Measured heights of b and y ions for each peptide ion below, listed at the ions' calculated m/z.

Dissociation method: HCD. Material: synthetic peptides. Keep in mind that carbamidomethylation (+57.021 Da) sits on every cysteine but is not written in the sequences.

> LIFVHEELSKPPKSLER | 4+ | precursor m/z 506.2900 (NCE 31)
599.33=999 y15³⁺
517.28=809 y13³⁺
413.74=619 y7²⁺
637.02=321 y16³⁺
706.89=287 y12²⁺
775.42=270 y13²⁺
826.48=259 y7
729.43=199 y6
550.31=196 y14³⁺
227.18=136 b2
642.37=112 y11²⁺
824.95=84 y14²⁺
504.28=72 y4
175.12=68 y1
365.22=67 y6²⁺
577.85=59 y10²⁺
521.31=33 y9²⁺
632.37=30 y5
803.45=27 b14²⁺
868.46=26 b7
898.49=24 y15²⁺
610.37=21 b5
1041.61=18 y9
477.79=16 y8²⁺
534.79=16 b9²⁺
954.57=10 y8
417.25=9 y3

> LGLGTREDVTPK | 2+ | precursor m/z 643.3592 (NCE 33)
244.17=999 y2
1042.55=661 b10
842.44=466 b8
941.51=174 b9
147.11=167 y1
345.21=90 y3
444.28=88 y4
1002.52=54 y9
171.11=44 b2
586.82=37 y11²⁺
421.72=26 b8²⁺
1172.63=23 y11
558.31=22 y10²⁺
727.41=21 b7
501.76=20 y9²⁺
598.37=18 b6
570.31=15 b11²⁺
521.78=12 b10²⁺
688.35=11 y6
844.45=10 y7

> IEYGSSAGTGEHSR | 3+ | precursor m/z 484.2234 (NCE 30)
604.77=999 y12²⁺
743.34=973 y7
243.13=959 b2
523.24=628 y11²⁺
585.27=461 y5
814.38=362 y8
901.41=328 y9
494.73=304 y10²⁺
451.21=273 y9²⁺
1045.47=251 y11
407.69=227 y8²⁺
399.21=208 y3
686.32=206 y6
262.15=190 y2
175.12=179 y1
372.18=133 y7²⁺
988.44=132 y10
669.29=119 y13²⁺
200.11=52 y3²⁺

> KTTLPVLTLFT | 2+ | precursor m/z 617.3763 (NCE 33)
267.13=999 y2
967.62=788 b9
854.53=764 b8
640.40=491 b6
753.49=426 b7
444.28=403 b4
120.07=335 y1
427.77=234 b8²⁺
377.25=57 b7²⁺
230.15=55 b2
1114.69=55 b10
541.33=55 b5
790.47=48 y7
331.20=38 b3
271.17=36 b5²⁺
484.31=31 b9²⁺
320.71=24 b6²⁺
481.27=20 y4

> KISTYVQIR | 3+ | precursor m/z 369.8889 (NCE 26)
416.26=999 y3
593.33=368 b5
515.33=340 y4
288.20=277 y2
175.12=259 y1
430.27=159 b4
258.17=21 y4²⁺
242.19=18 b2

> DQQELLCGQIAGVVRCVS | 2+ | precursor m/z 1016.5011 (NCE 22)
963.98=999 b17²⁺
847.45=750 y8
620.32=684 y5
776.41=683 y7
521.25=637 y4
727.36=544 b6
614.28=519 b5
1305.64=498 y12
1145.61=400 y11
914.45=378 b16²⁺
501.19=346 b4
1185.56=341 b10
960.53=287 y9
887.39=254 b7
894.96=225 y16²⁺
1418.72=218 y13
1256.59=218 b11
1072.47=206 b9
365.15=147 y3
372.15=145 b3
1412.68=133 b13
244.09=125 b2
834.43=119 b15²⁺
719.39=116 y6
944.41=77 b8
1088.59=68 y10
1511.75=62 b14
958.99=50 y17²⁺
573.31=37 y11²⁺
1531.81=35 y14

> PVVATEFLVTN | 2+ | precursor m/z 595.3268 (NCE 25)
234.11=999 y2
857.48=446 b8
133.06=395 y1
744.39=274 b7
956.55=216 b9
597.32=112 b6
333.18=95 y3
197.13=70 b2
296.20=60 b3
367.23=60 b4
1057.59=56 b10
468.28=48 b5
446.26=33 y4
593.33=17 y5
722.37=6 y6